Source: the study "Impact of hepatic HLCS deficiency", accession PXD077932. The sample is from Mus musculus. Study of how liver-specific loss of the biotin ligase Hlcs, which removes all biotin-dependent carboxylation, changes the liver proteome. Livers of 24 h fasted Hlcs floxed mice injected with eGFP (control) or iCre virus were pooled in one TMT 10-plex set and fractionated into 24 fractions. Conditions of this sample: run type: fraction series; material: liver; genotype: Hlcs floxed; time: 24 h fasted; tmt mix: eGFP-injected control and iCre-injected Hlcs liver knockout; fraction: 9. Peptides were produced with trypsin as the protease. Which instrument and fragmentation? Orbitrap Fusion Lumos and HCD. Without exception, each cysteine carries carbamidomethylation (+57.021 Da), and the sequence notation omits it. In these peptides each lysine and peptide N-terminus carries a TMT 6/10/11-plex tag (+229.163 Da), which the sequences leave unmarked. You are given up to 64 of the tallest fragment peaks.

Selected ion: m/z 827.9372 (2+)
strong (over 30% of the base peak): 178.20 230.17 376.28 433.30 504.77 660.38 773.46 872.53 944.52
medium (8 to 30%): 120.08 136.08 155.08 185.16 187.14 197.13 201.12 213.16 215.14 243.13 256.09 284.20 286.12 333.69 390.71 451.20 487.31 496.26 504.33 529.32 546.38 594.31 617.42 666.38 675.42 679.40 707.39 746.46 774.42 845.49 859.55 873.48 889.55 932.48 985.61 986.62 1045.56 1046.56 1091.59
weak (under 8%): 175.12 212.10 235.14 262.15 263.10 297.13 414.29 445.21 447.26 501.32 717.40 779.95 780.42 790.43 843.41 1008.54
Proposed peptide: AISESGVAFIPGMF - highly likely
Modifications: only the fixed ones; Theoretical neutral mass: 1653.8639 Da; Matched intensity: 18%; Backbone bonds with an ion: 9 of 13; From protein: Carboxylesterase 1F (Ces1f, Q91WU0); Observed mass: 1653.860 Da
Marked peaks:
* 120.08 = imm F
* 230.17 = whole tag
* 297.13 = y2
* 414.29 = b2
* 451.20 = y4
* 501.32 = b3
* 717.40 = b5
* 774.42 = b6
* 845.49 = a7
* 873.48 = b7
* 944.52 = b8
* 1091.59 = b9